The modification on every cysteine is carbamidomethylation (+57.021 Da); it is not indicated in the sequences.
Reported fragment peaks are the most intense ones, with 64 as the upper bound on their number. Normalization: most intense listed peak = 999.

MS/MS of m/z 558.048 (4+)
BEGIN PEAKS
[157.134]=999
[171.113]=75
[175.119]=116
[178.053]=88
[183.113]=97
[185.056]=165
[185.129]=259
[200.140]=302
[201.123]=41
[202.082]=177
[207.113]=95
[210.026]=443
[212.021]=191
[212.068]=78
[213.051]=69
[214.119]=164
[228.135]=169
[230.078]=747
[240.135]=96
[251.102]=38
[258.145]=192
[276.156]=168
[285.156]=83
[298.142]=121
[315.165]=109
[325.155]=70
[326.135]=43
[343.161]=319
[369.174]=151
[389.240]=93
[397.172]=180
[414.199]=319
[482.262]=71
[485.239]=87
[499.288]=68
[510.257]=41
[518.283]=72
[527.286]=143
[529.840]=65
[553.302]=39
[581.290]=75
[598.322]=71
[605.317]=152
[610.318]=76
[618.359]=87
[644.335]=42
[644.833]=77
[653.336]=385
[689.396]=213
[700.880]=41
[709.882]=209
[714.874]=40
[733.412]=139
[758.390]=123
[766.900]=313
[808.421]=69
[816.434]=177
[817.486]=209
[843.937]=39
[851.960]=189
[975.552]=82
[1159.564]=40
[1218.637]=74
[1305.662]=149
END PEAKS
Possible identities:
1) AIDNLAVNLSNENKKSEIEK (confidence 99%)
Molecular formula: C94H161N27O35
Monoisotopic mass: 2228.1648 Da
Cleavages seen: 14 of 19
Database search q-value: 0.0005
Annotated peaks: 157.13 is a2, 171.11 is internal AV, 183.11 is internal LS-18, 185.13 is b2, 200.14 is internal NL-28, 201.12 is internal LS, 202.08 is internal SN, 214.12 is internal VN, 228.14 is internal NL, 230.08 is internal DN, 258.15 is y2-18, 276.16 is y2, 285.16 is internal AVN, 315.17 is internal NLS, 343.16 is internal IDN, 389.24 is y3, 397.17 is b4-17, 414.20 is b4, 499.29 is a5, 510.26 is b5-17, 518.28 is y4, 527.29 is b5, 581.29 is b6-17, 598.32 is b6, 605.32 is y5, 644.34 is y11-18^2, 644.83 is y11-17^2, 653.34 is y11^2, 700.88 is y12-18^2, 709.88 is y12^2, 733.41 is y6, 758.39 is y13-17^2, 766.90 is y13^2, 816.43 is y14^2, 851.96 is y15^2, 975.55 is y8, 1218.64 is y10, 1305.66 is y11

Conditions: Peptides were generated by digestion with trypsin. Fragmentation by HCD; spectra measured on Q Exactive HF.